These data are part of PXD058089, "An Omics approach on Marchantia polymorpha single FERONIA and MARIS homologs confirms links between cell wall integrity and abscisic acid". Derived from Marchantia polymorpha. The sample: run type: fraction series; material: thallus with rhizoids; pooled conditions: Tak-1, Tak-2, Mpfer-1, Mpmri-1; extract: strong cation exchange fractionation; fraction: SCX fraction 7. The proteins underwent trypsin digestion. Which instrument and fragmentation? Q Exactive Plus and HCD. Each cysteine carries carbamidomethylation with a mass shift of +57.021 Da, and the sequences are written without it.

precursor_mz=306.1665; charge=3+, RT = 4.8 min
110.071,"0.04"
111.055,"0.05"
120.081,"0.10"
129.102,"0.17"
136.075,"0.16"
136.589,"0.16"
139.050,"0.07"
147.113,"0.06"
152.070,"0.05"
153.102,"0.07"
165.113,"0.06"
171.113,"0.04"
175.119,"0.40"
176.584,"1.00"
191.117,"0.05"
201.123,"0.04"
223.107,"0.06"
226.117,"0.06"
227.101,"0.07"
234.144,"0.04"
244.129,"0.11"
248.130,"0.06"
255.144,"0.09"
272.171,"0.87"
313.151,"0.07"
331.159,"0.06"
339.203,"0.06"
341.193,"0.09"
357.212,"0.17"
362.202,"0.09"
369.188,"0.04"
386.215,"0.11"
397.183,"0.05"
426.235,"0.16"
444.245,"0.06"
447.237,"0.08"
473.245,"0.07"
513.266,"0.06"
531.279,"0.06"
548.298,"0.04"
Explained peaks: 272.171 [y2]; 175.119 [y1]; 357.212 [b3]; 136.589 [y2^2]; 426.235 [b4-H2O]; 244.129 [b2]; 386.215 [y3]; 255.144 [y2-NH3]; 473.245 [y4]; 227.101 [b2-NH3]; 226.117 [b2-H2O]; 444.245 [b4]; 513.266 [b5-H2O]; 531.279 [b5]; 339.203 [b3-H2O]; 201.123 [internal IS]; 369.188 [y3-NH3]
Peptide: KDISSNPR, 0.99
Elemental formula: C37H65N13O14
Share of listed intensity explained: 50%
Backbone bonds with an ion: 6 of 7
Neutral mass: 915.478 Da